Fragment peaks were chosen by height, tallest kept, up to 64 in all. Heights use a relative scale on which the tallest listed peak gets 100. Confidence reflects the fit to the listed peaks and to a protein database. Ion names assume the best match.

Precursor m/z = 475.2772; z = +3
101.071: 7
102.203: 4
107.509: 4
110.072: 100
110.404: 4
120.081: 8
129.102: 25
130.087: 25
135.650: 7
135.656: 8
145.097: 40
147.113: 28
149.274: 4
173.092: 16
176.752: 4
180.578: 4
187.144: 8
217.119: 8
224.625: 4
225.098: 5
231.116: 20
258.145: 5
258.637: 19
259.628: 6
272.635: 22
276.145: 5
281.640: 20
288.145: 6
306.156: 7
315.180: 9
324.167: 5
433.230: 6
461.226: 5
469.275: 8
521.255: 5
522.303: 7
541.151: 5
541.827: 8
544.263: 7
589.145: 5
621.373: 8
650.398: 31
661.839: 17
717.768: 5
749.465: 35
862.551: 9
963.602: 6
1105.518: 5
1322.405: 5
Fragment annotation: 110.072 imm. H, 120.081 imm. F, 129.102 y_1-H2O, 130.087 y_1-NH3, 147.113 y_1, 225.098 b_2, 231.116 b_4 2+, 272.635 b_5-H2O 2+, 281.640 b_5 2+, 306.156 b_3-H2O, 324.167 b_3, 433.230 a_4, 461.226 b_4, 469.275 precursor-H2O 3+, 541.827 y_9-H2O 2+, 544.263 b_5-H2O, 650.398 y_5, 749.465 y_6, 862.551 y_7, 963.602 y_8
Potential peptides: {"HSVHTLVFRSLK": 0.99}
Mods: none | Share of listed intensity explained: 62% | Cleavages seen: 7 of 11 | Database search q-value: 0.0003 | Precursor neutral mass: 1422.810 Da

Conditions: The biological material was derived from Mus musculus. Sample details: fraction: SAX fraction pH 3. Enzyme: trypsin. Fragmentation | HCD.